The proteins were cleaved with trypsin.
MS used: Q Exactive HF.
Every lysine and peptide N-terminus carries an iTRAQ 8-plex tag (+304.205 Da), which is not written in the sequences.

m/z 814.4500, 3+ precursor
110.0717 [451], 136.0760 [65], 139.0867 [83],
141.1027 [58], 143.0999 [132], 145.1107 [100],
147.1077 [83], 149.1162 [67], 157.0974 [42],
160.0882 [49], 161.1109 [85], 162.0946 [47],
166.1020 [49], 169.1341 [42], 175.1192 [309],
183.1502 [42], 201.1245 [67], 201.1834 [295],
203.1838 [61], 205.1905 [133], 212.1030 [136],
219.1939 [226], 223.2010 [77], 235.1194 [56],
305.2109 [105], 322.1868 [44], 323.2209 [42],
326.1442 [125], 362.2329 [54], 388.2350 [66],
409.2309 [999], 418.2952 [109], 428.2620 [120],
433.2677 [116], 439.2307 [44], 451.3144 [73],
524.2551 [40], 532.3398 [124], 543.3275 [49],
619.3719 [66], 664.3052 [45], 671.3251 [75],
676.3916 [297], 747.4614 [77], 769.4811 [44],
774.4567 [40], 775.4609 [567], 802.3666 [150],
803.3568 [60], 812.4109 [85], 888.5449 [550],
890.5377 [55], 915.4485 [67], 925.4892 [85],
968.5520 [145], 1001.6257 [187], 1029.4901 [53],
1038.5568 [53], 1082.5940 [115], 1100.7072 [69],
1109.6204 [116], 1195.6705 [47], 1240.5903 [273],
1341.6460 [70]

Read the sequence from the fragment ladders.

The precursor ion at m/z 814.4500 carries charge 3+, so its neutral mass is 2440.328 Da.

y series | from C-terminus | start H2O + H+ (19.018):
y1 175.1192: +156.1014 = R
y3 409.2309: +234.1117 = possibly A + Y, or F + S, or H + P
y4 524.2551: +115.0242 = D
y5 671.3251: +147.0700 = F
y6 802.3666: +131.0415 = M
y7 915.4485: +113.0819 = L/I
y8 1029.4901: +114.0416 = N
y10 1240.5903: +211.1002 = possibly N + P
y11 1341.6460: +101.0557 = T
Intact peptide (MH+) less the final y ion: 1099.69 = a gap, not read here

b ions: N-terminus first, starting mass one proton (1.007):
b1 362.2329: +361.2256 = G with the terminal +304.21
b2 433.2677: +71.0348 = A
b3 532.3398: +99.0721 = V
b4 619.3719: +87.0321 = S
b5 676.3916: +57.0197 = G
b6 775.4609: +99.0693 = V
b7 888.5449: +113.0840 = L/I
b8 1001.6257: +113.0808 = L/I
b9 1100.7072: +99.0815 = V

The steps fix GAVSGVLLVT{211.1002}NLMFD{234.1117}R, where a mass stands for residues that they leave open. Leu and Ile weigh the same, so both are written L.

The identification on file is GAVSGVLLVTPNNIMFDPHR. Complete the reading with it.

- PN: calculated 211.096, observed 211.1002
- PH: calculated 234.112, observed 234.1117
Its calculated mass is 2440.320 Da, and the precursor gives 2440.328.

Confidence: 99%
Annotation:
110.0717,imm. H
157.0974,internal GV
175.1192,y1
201.1245,internal VT
212.1030,internal PN
235.1194,internal PH
305.2109,whole tag
326.1442,internal PNN
362.2329,b1
409.2309,y3
433.2677,b2
439.2307,internal PNNI
524.2551,y4
532.3398,b3
619.3719,b4
671.3251,y5
676.3916,b5
747.4614,a6
775.4609,b6
802.3666,y6
888.5449,b7
915.4485,y7
1001.6257,b8
1029.4901,y8
1100.7072,b9
1240.5903,y10
1341.6460,y11
Probably mixed in: SYQELIAHLNPISQPLASR [z=3] - y5 543.3275, b4 812.4109, b5 925.4892, y9 968.5520, y10 1082.5940, b7 1109.6204, y11 1195.6705